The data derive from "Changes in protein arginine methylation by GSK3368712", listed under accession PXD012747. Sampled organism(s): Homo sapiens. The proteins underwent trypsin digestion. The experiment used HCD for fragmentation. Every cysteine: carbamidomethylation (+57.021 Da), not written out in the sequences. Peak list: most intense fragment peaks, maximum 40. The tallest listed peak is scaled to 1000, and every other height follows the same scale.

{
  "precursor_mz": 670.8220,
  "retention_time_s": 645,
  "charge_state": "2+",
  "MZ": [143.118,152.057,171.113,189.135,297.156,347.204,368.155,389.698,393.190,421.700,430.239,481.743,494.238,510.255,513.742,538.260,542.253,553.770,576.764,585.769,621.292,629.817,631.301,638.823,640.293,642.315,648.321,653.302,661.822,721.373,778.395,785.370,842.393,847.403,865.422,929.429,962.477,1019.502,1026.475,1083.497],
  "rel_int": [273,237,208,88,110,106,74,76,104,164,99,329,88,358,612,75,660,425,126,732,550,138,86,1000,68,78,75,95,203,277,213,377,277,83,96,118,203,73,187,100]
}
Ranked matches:
1) GLSGPSGPGHM(+15.99)ASR(+14.02) 99%
Chemical formula: C54H89N19O19S; Source protein: Scaffold attachment factor B2 (SAFB2, Q14151); Location: 884-897; Precursor neutral mass: 1339.629 Da; Order not shown by the fragments: P8-G9, A12-S13
Labelled peaks:
  143.118 a2
  171.113 b2
  189.135 y1
  297.156 b4-H2O
  347.204 y3
  389.698 y8-CH4SO 2+
  393.190 y7 2+
  421.700 y8 2+
  430.239 y4-CH4SO
  481.743 y10-CH4SO 2+
  494.238 y4
  510.255 y11-CH4SO 2+
  513.742 y10 2+
  538.260 b7-H2O
  542.253 y11 2+
  553.770 y12-CH4SO 2+
  576.764 b13 2+
  585.769 y12 2+
  631.301 y5
  638.823 prec-CH4SO 2+
  642.315 y13 2+
  661.822 prec-H2O 2+
  721.373 y7-CH4SO
  778.395 y8-CH4SO
  785.370 y7
  842.393 y8
  847.403 b10
  865.422 y9-CH4SO
  929.429 y9
  962.477 y10-CH4SO
  1019.502 y11-CH4SO
  1026.475 y10
  1083.497 y11